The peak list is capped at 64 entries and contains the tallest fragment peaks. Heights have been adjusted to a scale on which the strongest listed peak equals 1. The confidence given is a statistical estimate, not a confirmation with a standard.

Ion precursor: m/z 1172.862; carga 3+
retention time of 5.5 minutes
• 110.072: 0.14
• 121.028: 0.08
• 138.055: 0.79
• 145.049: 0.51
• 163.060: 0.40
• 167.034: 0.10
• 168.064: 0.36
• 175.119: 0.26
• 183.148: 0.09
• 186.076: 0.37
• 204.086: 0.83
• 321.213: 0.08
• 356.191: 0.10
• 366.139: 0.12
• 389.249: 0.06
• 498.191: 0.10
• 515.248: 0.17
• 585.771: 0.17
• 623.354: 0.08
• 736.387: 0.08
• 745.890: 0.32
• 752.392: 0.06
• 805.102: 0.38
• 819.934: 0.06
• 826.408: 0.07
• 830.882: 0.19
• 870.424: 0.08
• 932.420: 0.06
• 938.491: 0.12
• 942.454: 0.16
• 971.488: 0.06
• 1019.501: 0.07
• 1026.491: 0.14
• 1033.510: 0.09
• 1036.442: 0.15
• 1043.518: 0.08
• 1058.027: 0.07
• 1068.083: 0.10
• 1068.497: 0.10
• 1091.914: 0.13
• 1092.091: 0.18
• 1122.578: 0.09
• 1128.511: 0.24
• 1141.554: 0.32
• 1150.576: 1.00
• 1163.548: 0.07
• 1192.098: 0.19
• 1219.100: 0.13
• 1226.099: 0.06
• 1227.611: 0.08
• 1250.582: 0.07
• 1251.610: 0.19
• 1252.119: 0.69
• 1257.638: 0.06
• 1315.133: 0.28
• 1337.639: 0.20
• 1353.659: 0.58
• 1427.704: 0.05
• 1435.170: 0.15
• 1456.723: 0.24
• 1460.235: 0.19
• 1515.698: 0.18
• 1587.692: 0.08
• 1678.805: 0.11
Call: [+304.2071]-HEN[+1216.4229]TSSSPIQYEFSLTR
Confidence: high, 90%
Molecular formula: C140[13C]7H231N27[15N]2O69 | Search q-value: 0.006 | Neutral mass: 3515.564 Da | Order not shown by the fragments: H1-S5, S6-I9, Q10-Y11, F13-S14, L15-T16
Matched peaks: 110.072 is immonium H | 138.055 is ox HexNAc fragment | 168.064 is ox HexNAc-2H2O | 175.119 is y1 | 186.076 is ox HexNAc-H2O | 204.086 is ox HexNAc | 366.139 is ox HexHexNAc | 389.249 is y3 | 515.248 is b7-H2O++ | 623.354 is y5 | 752.392 is y6 | 830.882 is b12-NH3++ | 942.454 is b6-H2O | 1026.491 is y8-NH3 | 1043.518 is y8 | 1150.576 is Y0++ | 1252.119 is Y1++ | 1257.638 is b9 | 1353.659 is Y2++ | 1427.704 is y12 | 1515.698 is Y4++

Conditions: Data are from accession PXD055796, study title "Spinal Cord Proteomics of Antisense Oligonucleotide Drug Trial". The sample material stems from Homo sapiens. Sample details: run type: fraction series; material: spinal cord tissue; extract: high-pH reversed-phase peptide fraction; fraction: 62. Proteolysis: trypsin. The spectra come from Orbitrap Astral, and fragmentation was by HCD.